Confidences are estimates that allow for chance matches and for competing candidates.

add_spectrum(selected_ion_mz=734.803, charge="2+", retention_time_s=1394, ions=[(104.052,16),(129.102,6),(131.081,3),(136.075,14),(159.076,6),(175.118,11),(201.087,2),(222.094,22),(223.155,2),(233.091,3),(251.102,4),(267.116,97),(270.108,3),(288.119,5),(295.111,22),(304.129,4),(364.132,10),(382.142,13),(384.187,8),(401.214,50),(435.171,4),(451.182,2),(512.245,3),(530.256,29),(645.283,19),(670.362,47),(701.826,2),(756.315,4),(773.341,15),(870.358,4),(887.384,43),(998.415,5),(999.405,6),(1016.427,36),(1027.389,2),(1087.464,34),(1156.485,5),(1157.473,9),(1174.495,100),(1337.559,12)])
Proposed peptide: MYSAENQDEPER
Reliability: near certain, 99%
Close rivals: none
Modified residues: none | Chemical formula: C59H89N17O25S | Explained intensity: 87% | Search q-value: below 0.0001
Peak labels:
ion	m/z
y10	1174.495
a2	267.116
y3	401.214
y7	887.384
y8	1016.427
y9	1087.464
y4	530.256
b2	295.111
y5	645.283
Imm-M	104.052
y6	773.341
Imm-Y	136.075
b3	382.142
y11	1337.559
y1	175.118
b3-H2O	364.132
y10-NH3	1157.473
y3-NH3	384.187
y8-NH3	999.405
internal SA	159.076
y8-H2O	998.415
y10-H2O	1156.485
internal SAE	288.119
y6-NH3	756.315
y7-NH3	870.358
internal YS	251.102
b4-H2O	435.171
y4-H2O	512.245
internal SAE-H2O	270.108
internal SA-CO	131.081
internal YS-H2O	233.091
internal AE	201.087
internal YSAE	451.182

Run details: This sample is of Prevotella intermedia ATCC 25611 = DSM 20706 origin. Sample details: strain: ATCC 25611. The enzyme used for digestion was trypsin. The instrument was Orbitrap Fusion Lumos.